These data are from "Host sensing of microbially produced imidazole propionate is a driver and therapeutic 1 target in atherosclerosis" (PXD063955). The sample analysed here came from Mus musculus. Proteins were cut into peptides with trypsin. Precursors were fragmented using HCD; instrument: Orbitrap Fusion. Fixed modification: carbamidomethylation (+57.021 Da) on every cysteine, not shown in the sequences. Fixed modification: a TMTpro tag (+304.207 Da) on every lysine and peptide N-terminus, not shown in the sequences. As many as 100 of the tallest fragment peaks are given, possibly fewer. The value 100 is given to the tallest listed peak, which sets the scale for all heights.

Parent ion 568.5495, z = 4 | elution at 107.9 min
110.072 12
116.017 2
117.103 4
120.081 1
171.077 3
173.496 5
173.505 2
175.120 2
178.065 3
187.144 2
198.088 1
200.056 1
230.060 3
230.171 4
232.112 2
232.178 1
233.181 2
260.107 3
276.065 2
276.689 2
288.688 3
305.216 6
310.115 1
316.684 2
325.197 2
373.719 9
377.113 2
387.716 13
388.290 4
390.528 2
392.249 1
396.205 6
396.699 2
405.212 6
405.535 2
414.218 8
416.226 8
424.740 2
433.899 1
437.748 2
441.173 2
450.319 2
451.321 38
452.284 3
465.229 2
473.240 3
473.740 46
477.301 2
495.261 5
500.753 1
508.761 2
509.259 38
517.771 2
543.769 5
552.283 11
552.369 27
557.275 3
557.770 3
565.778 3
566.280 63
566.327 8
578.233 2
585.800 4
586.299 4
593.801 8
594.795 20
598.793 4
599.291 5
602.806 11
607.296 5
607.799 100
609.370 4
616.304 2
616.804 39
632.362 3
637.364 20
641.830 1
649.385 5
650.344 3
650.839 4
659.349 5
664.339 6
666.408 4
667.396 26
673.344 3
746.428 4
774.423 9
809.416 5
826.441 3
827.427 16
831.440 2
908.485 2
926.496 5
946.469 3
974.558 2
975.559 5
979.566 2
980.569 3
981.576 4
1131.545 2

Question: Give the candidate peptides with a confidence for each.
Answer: FNAHGDANTIVCN[+0.9840]TK
Conf.: confident, 99%

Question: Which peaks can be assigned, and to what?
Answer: 110.07 immonium H | 120.08 immonium F | 232.11 internal VC-CO | 260.11 internal VC | 276.07 internal CN[+0.9840] | 276.69 y2++ | 305.22 whole tag | 310.12 internal HGD | 325.20 y3-H2O++ | 377.11 internal CN[+0.9840]T | 387.72 b4++ | 405.21 y4-H2O++ | 414.22 y4++ | 416.23 b5++ | 451.32 y1 | 452.28 b1 | 465.23 b6-NH3++ | 473.74 b6++ | 509.26 b7++ | 552.37 y2 | 557.28 b8-H2O++ | 557.77 b8-NH3++ | 566.28 b8++ | 566.33 b2 | 607.80 b9-H2O++ | 609.37 a3 | 616.80 b9++ | 637.36 b3 | 649.39 y3-H2O | 664.34 b10-H2O++ | 667.40 y3 | 673.34 b10++ | 746.43 a4 | 774.42 b4 | 809.42 y4-H2O | 827.43 y4 | 831.44 b5 | 908.49 y5-H2O | 926.50 y5 | 946.47 b6 | 1131.55 b8

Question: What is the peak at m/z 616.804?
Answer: Ion: b9++. m/z: 616.804. Corresponds to the first 9 residues (FNAHGDANT), charge 2+.

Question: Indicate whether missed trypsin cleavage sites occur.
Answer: There are none.

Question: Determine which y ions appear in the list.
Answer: y1, y2, y3, y4 and y5.